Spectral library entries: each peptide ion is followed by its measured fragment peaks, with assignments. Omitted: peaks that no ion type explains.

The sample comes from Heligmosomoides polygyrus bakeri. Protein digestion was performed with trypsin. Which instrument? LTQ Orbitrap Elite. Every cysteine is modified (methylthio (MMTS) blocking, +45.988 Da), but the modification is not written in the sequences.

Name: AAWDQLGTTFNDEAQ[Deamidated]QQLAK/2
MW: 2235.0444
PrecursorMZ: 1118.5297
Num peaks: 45
147.112 8 y1
159.091 45 imm(W)
218.150 17 y2
244.093 12 internal-DQ
258.125 6 internal-AW
302.113 24 internal-WD
329.161 17 b3
331.234 18 y3
357.177 8 internal-DQL
373.151 9 internal-AWD
386.167 9 internal-Q[Deamidated]QQ
430.172 27 internal-WDQ
444.188 30 b4
459.289 18 y4
499.251 13 internal-Q[Deamidated]QQL
544.253 7 a5
572.247 35 b5
587.353 19 y5
657.335 15 a6
668.308 10 b6-NH3
685.331 35 b6
716.396 14 y6
742.353 10 b7
787.435 16 y7
825.388 7 b8-H2O
832.912 4 y15 2+
843.399 8 b8
887.933 9 y16-H2O 2+
916.475 14 y8
926.437 7 b9-H2O
945.450 5 y17-H2O 2+
1031.501 16 y9
1038.487 8 y18-H2O 2+
1047.491 7 y18 2+
1073.501 5 b10-H2O
1109.521 14 p-H2O 2+
1145.543 33 y10
1292.612 39 y11
1393.661 42 y12
1494.709 25 y13
1533.716 15 y14-H2O
1551.729 100 y14
1646.794 4 y15-H2O
1664.813 25 y15
1907.895 4 y17
How sure: 98%

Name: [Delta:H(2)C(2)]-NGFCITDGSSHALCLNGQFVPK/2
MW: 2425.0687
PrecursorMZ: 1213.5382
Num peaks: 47
120.080 4 imm(F)
129.101 6 y1-H2O
147.112 7 y1
170.092 3 a2
198.087 18 b2
226.155 11 y2-H2O
244.165 100 y2
300.132 5 internal-NGQ
317.161 26 a3
333.157 3 internal-GQF
343.234 12 y3
345.156 50 b3
466.158 3 a4
490.304 6 y4
494.154 36 b4
607.239 11 b5
675.380 6 y6
690.274 3 b6-H2O
708.288 6 b6
762.789 3 b14 2+
789.427 6 y7
802.390 9 y15 2+
823.312 4 b7
859.905 3 y16 2+
902.512 4 y8
904.867 7 b17 2+
910.429 7 y17 2+
959.886 4 b18-H2O 2+
966.978 3 y18 2+
968.892 5 b18 2+
1033.921 4 b19-NH3 2+
1042.433 13 b19 2+
1051.508 9 y9
1143.509 3 y21 2+
1164.602 7 y10
1205.032 25 p-NH3 2+
1235.633 8 y11
1262.497 8 b12
1372.686 6 y12
1375.574 12 b13
1459.726 5 y13
1524.578 5 b14
1603.771 8 y15
1637.661 4 b15
1718.805 4 y16
1751.695 3 b16
1819.847 8 y17
How sure: 90%

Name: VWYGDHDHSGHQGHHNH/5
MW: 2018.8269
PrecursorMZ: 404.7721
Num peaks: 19
110.071 74 imm(H)
136.075 83 imm(Y)
156.077 48 y1
159.089 86 imm(W)
253.093 18 y2-NH3
258.161 29 a2
270.121 17 y2
286.155 11 b2
356.651 9 y6-NH3 2+
383.165 8 y10 3+
407.175 16 y3
467.197 32 y12 3+
497.208 13 y9-NH3 2+
505.712 37 b8 2+
524.546 100 y14 3+
565.240 21 y10-H2O 2+
578.900 64 y15 3+
601.257 13 y5
631.761 11 y11 2+
How sure: 99%

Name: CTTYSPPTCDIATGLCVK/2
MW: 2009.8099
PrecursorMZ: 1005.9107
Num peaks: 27
122.008 1 a1
136.075 5 imm(Y)
147.112 3 y1
157.096 3 internal-SP-CO
185.091 3 internal-SP
265.118 4 internal-TY
395.178 4 y3
487.168 4 a4
515.163 3 b4
560.183 3 internal-PPTCD
584.184 6 b5-H2O
602.195 5 b5
656.793 8 y12 2+
696.310 2 y13-H2O 2+
705.318 100 y13 2+
737.370 6 y7
739.827 1 y14-H2O 2+
748.835 4 y14 2+
850.452 4 y8
965.479 2 y9
1114.471 4 y10
1215.519 4 y11
1312.575 22 y12
1391.615 3 y13-H2O
1409.628 80 y13
1496.661 20 y14
1659.719 2 y15
How sure: 99%

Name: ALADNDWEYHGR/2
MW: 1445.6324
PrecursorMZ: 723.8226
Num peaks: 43
110.070 4 imm(H)
157.133 100 a2
175.119 9 y1
185.128 88 b2
230.077 6 internal-DN
232.140 47 y2
256.163 19 b3
301.113 7 internal-ADN
345.105 5 internal-DND
369.200 42 y3
416.142 16 internal-ADND
424.199 8 y6 2+
468.215 3 b5-NH3
481.711 5 y7 2+
485.231 3 b5
530.218 6 y8-NH3 2+
532.264 50 y4
538.733 20 y8 2+
583.237 7 b6-NH3
587.734 7 y9-NH3 2+
596.247 27 y9 2+
600.262 9 b6
623.253 23 y10-NH3 2+
631.764 79 y10 2+
643.293 4 y5-H2O
661.306 44 y5
679.796 10 y11-NH3 2+
688.306 24 y11 2+
715.309 34 p-NH3 2+
758.348 3 a7
769.319 3 b7-NH3
786.349 3 b7
830.365 3 y6-NH3
847.386 59 y6
915.387 4 b8
962.413 34 y7
1059.423 4 y8-NH3
1076.455 38 y8
1174.452 6 y9-NH3
1191.481 52 y9
1215.510 5 b10
1245.495 11 y10-NH3
1262.520 79 y10
How sure: 99%